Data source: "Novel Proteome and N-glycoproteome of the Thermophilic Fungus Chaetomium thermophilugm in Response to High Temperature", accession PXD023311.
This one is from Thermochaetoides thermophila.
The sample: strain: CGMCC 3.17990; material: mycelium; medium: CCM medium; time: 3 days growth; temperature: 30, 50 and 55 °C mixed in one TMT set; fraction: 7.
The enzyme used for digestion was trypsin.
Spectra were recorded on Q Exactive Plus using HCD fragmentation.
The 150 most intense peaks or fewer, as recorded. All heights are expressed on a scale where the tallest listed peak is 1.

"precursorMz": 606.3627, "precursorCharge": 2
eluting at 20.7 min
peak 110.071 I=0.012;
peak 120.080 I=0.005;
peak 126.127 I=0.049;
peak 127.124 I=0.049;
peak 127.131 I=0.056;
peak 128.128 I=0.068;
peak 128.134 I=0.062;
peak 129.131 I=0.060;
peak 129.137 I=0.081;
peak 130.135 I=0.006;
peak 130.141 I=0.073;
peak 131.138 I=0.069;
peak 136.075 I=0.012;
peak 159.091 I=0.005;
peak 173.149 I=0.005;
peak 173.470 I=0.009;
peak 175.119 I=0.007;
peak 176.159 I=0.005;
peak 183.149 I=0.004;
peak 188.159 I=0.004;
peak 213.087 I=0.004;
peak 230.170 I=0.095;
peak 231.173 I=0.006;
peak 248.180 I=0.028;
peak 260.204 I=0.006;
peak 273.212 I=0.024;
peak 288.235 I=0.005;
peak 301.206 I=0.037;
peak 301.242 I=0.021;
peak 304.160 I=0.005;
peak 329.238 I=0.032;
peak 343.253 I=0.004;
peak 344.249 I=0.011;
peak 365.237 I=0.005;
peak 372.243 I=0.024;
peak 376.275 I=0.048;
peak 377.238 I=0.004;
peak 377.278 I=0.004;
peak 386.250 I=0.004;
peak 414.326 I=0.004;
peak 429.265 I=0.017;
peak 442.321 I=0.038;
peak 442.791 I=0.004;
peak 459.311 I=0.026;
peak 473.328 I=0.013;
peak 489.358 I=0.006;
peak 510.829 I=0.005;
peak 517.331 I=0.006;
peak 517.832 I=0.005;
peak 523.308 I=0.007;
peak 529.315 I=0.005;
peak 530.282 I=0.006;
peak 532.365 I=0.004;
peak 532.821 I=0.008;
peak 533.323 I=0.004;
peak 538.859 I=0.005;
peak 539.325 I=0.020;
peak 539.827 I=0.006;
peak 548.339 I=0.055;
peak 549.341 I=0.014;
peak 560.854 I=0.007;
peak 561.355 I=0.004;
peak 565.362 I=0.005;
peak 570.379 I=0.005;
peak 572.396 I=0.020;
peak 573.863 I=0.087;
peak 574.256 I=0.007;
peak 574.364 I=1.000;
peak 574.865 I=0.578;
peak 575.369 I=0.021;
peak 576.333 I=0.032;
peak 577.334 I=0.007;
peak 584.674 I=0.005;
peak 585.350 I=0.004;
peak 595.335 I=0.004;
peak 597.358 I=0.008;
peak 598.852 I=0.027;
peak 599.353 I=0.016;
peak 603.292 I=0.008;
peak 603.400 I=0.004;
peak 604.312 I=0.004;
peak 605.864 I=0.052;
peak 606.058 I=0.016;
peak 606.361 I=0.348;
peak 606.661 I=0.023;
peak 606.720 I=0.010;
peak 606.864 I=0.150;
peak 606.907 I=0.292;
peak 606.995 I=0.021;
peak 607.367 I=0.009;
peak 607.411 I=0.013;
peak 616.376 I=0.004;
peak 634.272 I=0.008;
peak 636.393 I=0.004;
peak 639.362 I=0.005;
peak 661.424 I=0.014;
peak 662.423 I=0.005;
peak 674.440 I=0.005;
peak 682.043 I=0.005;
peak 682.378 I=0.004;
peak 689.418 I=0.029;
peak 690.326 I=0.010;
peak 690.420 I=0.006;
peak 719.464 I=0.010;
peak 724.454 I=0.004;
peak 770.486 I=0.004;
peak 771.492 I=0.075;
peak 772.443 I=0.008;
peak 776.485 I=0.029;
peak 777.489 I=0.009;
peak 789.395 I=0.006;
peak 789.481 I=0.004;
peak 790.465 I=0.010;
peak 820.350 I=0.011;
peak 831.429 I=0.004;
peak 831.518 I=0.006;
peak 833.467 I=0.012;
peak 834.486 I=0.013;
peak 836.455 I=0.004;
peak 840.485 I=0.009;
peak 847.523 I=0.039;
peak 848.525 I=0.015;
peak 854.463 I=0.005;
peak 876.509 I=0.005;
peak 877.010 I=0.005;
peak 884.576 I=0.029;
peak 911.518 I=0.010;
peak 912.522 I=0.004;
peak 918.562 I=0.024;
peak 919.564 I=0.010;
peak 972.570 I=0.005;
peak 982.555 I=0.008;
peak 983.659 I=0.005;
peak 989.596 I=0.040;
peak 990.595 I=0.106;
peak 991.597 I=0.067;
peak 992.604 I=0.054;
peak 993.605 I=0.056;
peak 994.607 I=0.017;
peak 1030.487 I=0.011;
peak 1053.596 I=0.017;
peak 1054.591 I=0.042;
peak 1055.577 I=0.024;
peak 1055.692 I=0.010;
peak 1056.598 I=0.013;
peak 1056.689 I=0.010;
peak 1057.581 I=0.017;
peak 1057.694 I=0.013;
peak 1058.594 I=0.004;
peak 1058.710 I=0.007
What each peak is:
376.275: y1 +K(tmt)
523.308: y2 +M(ox)
636.393: y3 +L
840.485: y5 +GF
911.518: y6 +A
301.206: b1 +(tmt)-A
372.243: b2 +A
429.265: b3 +G
576.333: b4 +F
689.418: b5 +L
836.455: b6 +M(ox)
459.311: y2-CH4SO
572.396: y3-CH4SO
719.464: y4-CH4SO
776.485: y5-CH4SO
847.523: y6-CH4SO
273.212: a1
344.249: a2
548.339: a4
661.424: a5
574.364: precursor-CH4SO++
597.358: precursor-H2O++
606.361: precursor++
120.080: imm. F
230.170: tag ion
126.127: reporter ion
127.124: reporter ion
127.131: reporter ion
128.128: reporter ion
128.134: reporter ion
129.131: reporter ion
129.137: reporter ion
130.135: reporter ion
130.141: reporter ion
131.138: reporter ion
231.173: tag ion 13C
377.278: y1 13C
549.341: a4 13C
574.865: precursor-CH4SO++ 13C
575.369: precursor-CH4SO++ 13C2
577.334: b4 13C
606.864: precursor++ 13C
607.367: precursor++ 13C2
662.423: a5 13C
690.420: b5 13C
777.489: y5-CH4SO 13C
848.525: y6-CH4SO 13C
912.522: y6 13C
Match: (tmt)-AAGFLM(ox)K(tmt)
Chance of being right: 90%
Also possible: -
Elemental formula: C50[13C]8H96N10[15N]2O13S
Calculated mass: 1210.7150 Da
Share of listed intensity explained: 66%
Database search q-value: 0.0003
Taxon: Chaetomium thermophilum
Order not fixed by the main ion series: none